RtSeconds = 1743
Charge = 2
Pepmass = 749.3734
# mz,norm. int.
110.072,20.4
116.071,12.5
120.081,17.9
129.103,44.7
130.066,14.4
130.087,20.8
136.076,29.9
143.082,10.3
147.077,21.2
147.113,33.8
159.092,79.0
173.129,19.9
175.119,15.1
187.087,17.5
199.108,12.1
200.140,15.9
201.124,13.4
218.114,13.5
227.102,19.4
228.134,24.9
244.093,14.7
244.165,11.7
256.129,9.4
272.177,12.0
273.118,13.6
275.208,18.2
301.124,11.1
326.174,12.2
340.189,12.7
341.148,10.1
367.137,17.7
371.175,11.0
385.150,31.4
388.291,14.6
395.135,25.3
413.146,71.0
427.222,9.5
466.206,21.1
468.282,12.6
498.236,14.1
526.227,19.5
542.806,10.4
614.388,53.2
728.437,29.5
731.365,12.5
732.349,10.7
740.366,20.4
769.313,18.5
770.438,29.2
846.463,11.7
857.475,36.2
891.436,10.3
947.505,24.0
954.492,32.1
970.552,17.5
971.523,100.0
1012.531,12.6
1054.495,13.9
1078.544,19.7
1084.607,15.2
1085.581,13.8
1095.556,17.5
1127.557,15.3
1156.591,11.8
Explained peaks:
147.113 → y1
846.463 → y7
947.505 → y8
1078.544 → y9
273.118 → b3
129.103 → y1-H2O
130.087 → y1-NH3
740.366 → parent-H2O++
120.081 → imm F
Best hit: TGNFMTLEQTVEK (likely)
Observed mass: 1496.732 Da

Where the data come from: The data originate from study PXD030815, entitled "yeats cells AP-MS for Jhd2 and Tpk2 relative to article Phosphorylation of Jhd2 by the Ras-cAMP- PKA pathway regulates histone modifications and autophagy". Taxonomy: Saccharomyces cerevisiae. The sample: material: affinity-purified protein complexes from cell lysate; medium: YPD rich medium; time: grown to OD600 1.0; extract: anti-FLAG or IgG bead affinity purification, on-bead trypsin digest. For digestion, trypsin was used. Recorded with HCD fragmentation (instrument: Q Exactive HF).